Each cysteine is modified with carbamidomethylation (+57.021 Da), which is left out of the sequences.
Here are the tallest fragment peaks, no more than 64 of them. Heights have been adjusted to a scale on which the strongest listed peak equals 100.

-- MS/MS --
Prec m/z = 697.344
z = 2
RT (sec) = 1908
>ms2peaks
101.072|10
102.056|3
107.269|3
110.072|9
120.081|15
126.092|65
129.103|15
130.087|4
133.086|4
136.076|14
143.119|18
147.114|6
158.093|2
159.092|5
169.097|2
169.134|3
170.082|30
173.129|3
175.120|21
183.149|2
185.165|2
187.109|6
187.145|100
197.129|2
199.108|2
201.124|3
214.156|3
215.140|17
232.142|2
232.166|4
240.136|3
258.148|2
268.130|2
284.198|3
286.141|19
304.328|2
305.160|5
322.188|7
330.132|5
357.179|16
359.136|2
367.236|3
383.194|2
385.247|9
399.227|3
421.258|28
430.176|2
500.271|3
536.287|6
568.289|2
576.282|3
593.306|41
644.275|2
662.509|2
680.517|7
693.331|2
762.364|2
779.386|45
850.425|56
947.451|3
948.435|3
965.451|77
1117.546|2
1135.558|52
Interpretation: TLK[Malonyl]DAWGDVFR 99%
Modifications: malonylation on K3 | Molecular formula: C63H92N16O20 | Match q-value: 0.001 | Observed mass: 1392.673 Da
Peak labels: 175.12 (y1+); 322.19 (y2+); 421.26 (y3+); 536.29 (y4+); 593.31 (y5+); 779.39 (y6+); 850.43 (y7+); 965.45 (y8+); 215.14 (b2+); 158.09 (y1-NH3+); 305.16 (y2-NH3+); 576.28 (y5-NH3+); 762.36 (y6-NH3+); 197.13 (b2-H2O+); 187.15 (a2+); 330.13 (K[Malonyl]D internal); 359.14 (WGD internal); 430.18 (DAWG internal); 120.08 (imm. F); 159.09 (imm. W)

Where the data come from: This sample is of Zea mays origin. Urea extraction of leaf protein, TCA precipitation, trypsin digestion, high-pH reversed-phase fractionation, anti-malonyllysine antibody enrichment; EASY-nLC 1000 nanoLC with Q Exactive Plus, data-dependent MS/MS. Sample conditions: strain: Qingnong-11; material: young leaves; time: four-leaf stage; setting: greenhouse, 25 °C; extract: anti-malonyllysine antibody enrichment of tryptic peptides. The proteins were cleaved with trypsin. Instrument: Q Exactive Plus, HCD.